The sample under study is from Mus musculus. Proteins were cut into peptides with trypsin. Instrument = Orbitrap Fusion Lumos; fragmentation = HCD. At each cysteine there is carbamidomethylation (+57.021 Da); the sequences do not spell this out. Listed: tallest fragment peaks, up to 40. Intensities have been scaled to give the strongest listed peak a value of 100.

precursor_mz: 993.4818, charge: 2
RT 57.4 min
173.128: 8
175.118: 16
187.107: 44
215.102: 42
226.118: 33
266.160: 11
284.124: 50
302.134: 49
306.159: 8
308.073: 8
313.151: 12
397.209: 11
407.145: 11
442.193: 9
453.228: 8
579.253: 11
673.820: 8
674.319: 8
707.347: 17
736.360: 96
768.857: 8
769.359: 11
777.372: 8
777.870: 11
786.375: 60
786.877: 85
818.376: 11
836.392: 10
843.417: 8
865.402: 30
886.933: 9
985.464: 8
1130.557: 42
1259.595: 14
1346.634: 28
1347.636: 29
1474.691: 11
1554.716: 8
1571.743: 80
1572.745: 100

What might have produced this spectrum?
DVSLPQSEHKEPWFMR [99%]

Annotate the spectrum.
ion	m/z
y1	175.118
a2	187.107
b2	215.102
internal PQ	226.118
internal HK	266.160
b3-H2O	284.124
b3	302.134
y2	306.159
internal PQS	313.151
b4-H2O	397.209
internal PQSE	442.193
y3	453.228
internal PQSEH	579.253
y10 2+	673.820
y10 2+ 13C	674.319
internal PQSEHK	707.347
y5	736.360
y12-H2O 2+	777.372
y12-H2O 2+ 13C	777.870
y12 2+	786.375
y12 2+ 13C	786.877
y6	865.402
y8	1130.557
y9	1259.595
y10	1346.634
y10 13C	1347.636
y11	1474.691
y12-NH3	1554.716
y12	1571.743
y12 13C	1572.745

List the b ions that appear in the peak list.
b2 and b3.

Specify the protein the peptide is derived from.
Ganglioside-induced differentiation-associated protein 1-like 1 (Gdap1l1, Q8VE33), residues 79 to 94.